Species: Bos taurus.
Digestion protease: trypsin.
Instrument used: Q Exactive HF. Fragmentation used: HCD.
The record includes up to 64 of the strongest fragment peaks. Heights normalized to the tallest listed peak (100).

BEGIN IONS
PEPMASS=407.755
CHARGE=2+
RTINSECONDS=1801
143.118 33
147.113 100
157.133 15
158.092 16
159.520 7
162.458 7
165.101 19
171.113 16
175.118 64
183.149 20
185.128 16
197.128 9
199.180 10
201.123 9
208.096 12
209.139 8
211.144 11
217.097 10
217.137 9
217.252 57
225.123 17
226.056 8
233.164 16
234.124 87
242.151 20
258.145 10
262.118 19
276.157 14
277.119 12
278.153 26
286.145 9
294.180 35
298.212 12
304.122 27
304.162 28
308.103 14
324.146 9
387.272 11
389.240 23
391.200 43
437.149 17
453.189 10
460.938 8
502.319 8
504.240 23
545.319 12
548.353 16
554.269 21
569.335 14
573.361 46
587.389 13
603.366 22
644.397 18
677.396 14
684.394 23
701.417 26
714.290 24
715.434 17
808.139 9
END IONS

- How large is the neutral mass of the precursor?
  813.495 Da, where the mass equals 2 times (m/z − 1.00728).

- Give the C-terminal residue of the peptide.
  Lysine, written K.

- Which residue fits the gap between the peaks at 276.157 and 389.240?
  The residue mass of leucine or isoleucine (L/I) is 113.084, which matches the gap of 113.083.

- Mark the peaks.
  147.113 -> y1 +K, 276.157 -> y2 +E, 389.240 -> y3 +L, 502.319 -> y4 +L, 573.361 -> y5 +A, 701.417 -> y6 +Q, 242.151 -> b2 +LQ, 258.145 -> y2-H2O, 684.394 -> y6-NH3, 225.123 -> b2-NH3, 298.212 -> int(ALL)

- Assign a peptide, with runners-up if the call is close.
  #1 LQALLEK	98%

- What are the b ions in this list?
  b2.